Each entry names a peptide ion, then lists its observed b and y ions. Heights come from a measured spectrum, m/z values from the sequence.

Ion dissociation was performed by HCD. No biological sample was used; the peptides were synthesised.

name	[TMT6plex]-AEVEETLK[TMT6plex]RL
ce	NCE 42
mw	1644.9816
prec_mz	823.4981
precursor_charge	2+
peak | Mass | abundance | assignment
1 | 288.20 | 11 | y2
2 | 301.21 | 56 | b1
3 | 430.25 | 100 | b2
4 | 494.82 | 3 | y6²⁺
5 | 529.32 | 26 | b3
6 | 608.88 | 4 | y8²⁺
7 | 645.46 | 10 | y3
8 | 658.36 | 32 | b4
9 | 679.90 | 11 | b8²⁺
10 | 757.95 | 14 | b9²⁺
11 | 787.40 | 29 | b5
12 | 859.59 | 23 | y5
13 | 888.45 | 20 | b6
14 | 988.64 | 17 | y6
15 | 1001.54 | 11 | b7
16 | 1117.68 | 13 | y7
17 | 1216.75 | 18 | y8
18 | 1345.79 | 13 | y9
//

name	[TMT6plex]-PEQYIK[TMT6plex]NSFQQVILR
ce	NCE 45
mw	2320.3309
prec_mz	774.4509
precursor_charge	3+
peak | Mass | abundance | assignment
1 | 175.12 | 100 | y1
2 | 288.20 | 22 | y2
3 | 327.22 | 2 | b1
4 | 401.29 | 13 | y3
5 | 456.27 | 51 | b2
6 | 500.36 | 10 | y4
7 | 584.32 | 66 | b3
8 | 609.37 | 23 | b6²⁺
9 | 628.41 | 11 | y5
10 | 666.39 | 19 | b7²⁺
11 | 709.91 | 25 | b8²⁺
12 | 747.39 | 59 | b4
13 | 756.47 | 11 | y6
14 | 783.44 | 18 | b9²⁺
15 | 847.47 | 21 | b10²⁺
16 | 860.47 | 29 | b5
17 | 869.51 | 4 | y12²⁺
18 | 903.54 | 13 | y7
19 | 911.50 | 14 | b11²⁺
20 | 990.57 | 17 | y8
21 | 1104.62 | 24 | y9
22 | 1461.87 | 8 | y10
23 | 1738.02 | 3 | y12
//

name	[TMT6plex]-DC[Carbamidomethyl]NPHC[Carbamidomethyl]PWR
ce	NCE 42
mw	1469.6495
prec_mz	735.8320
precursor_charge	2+
peak | Mass | abundance | assignment
1 | 175.12 | 51 | y1
2 | 345.20 | 43 | b1
3 | 427.19 | 18 | b5²⁺
4 | 458.25 | 30 | y3
5 | 505.23 | 25 | b2
6 | 507.21 | 10 | b6²⁺
7 | 618.28 | 21 | y4
8 | 619.27 | 100 | b3
9 | 716.32 | 17 | b4
10 | 755.34 | 5 | y5
11 | 852.39 | 37 | y6
12 | 853.38 | 38 | b5
13 | 966.44 | 8 | y7
14 | 1013.41 | 7 | b6
15 | 1126.47 | 23 | y8
//

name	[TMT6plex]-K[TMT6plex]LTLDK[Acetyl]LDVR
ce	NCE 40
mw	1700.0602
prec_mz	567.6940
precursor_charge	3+
peak | Mass | abundance | assignment
1 | 175.12 | 17 | y1
2 | 274.19 | 100 | y2
3 | 294.22 | 6 | b1²⁺
4 | 350.76 | 4 | b2²⁺
5 | 389.21 | 1 | y3
6 | 401.28 | 9 | b3²⁺
7 | 457.83 | 3 | b4²⁺
8 | 515.34 | 34 | b5²⁺
9 | 587.43 | 2 | b1
10 | 600.39 | 17 | b6²⁺
11 | 656.93 | 3 | b7²⁺
12 | 672.40 | 8 | y5
13 | 700.51 | 1 | b2
14 | 714.45 | 24 | b8²⁺
15 | 787.43 | 2 | y6
16 | 801.56 | 1 | b3
17 | 900.51 | 1 | y7
18 | 1001.56 | 2 | y8
19 | 1029.67 | 2 | b5
20 | 1114.65 | 2 | y9
//

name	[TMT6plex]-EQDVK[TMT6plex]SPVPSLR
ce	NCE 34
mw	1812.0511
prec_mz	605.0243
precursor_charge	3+
peak | Mass | abundance | assignment
1 | 175.12 | 42 | y1
2 | 288.20 | 3 | y2
3 | 359.21 | 14 | b1
4 | 472.29 | 17 | y4
5 | 487.27 | 5 | b2
6 | 529.82 | 21 | b5²⁺
7 | 556.85 | 10 | y8²⁺
8 | 571.36 | 2 | y5
9 | 573.33 | 28 | b6²⁺
10 | 602.30 | 68 | b3
11 | 606.39 | 100 | y9²⁺
12 | 621.86 | 6 | b7²⁺
13 | 663.90 | 5 | y10²⁺
14 | 668.41 | 17 | y6
15 | 671.39 | 60 | b8²⁺
16 | 701.37 | 5 | b4
17 | 719.92 | 4 | b9²⁺
18 | 727.93 | 13 | y11²⁺
19 | 755.44 | 14 | y7
20 | 763.43 | 18 | b10²⁺
21 | 819.98 | 20 | b11²⁺
//

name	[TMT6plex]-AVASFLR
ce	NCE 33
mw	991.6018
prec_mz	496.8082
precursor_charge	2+
peak | Mass | abundance | assignment
1 | 175.12 | 94 | y1
2 | 288.20 | 3 | y2
3 | 301.21 | 28 | b1
4 | 400.28 | 20 | b2
5 | 435.27 | 2 | y3
6 | 471.31 | 22 | b3
7 | 522.30 | 6 | y4
8 | 558.34 | 70 | b4
9 | 593.34 | 18 | y5
10 | 692.41 | 29 | y6
11 | 705.41 | 100 | b5
12 | 818.50 | 40 | b6
//

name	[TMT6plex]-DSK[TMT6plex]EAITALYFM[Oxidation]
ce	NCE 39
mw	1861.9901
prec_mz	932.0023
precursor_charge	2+
peak | Mass | abundance | assignment
1 | 166.05 | 50 | y1
2 | 313.12 | 34 | y2
3 | 345.20 | 18 | b1
4 | 432.23 | 4 | b2
5 | 476.18 | 2 | y3
6 | 551.83 | 60 | b6²⁺
7 | 602.35 | 100 | b7²⁺
8 | 637.87 | 81 | b8²⁺
9 | 694.41 | 23 | b9²⁺
10 | 775.95 | 2 | b10²⁺
11 | 789.49 | 5 | b3
12 | 918.53 | 14 | b4
13 | 989.57 | 15 | b5
14 | 1102.65 | 10 | b6
15 | 1203.70 | 7 | b7
16 | 1274.74 | 6 | b8
17 | 1387.82 | 2 | b9
//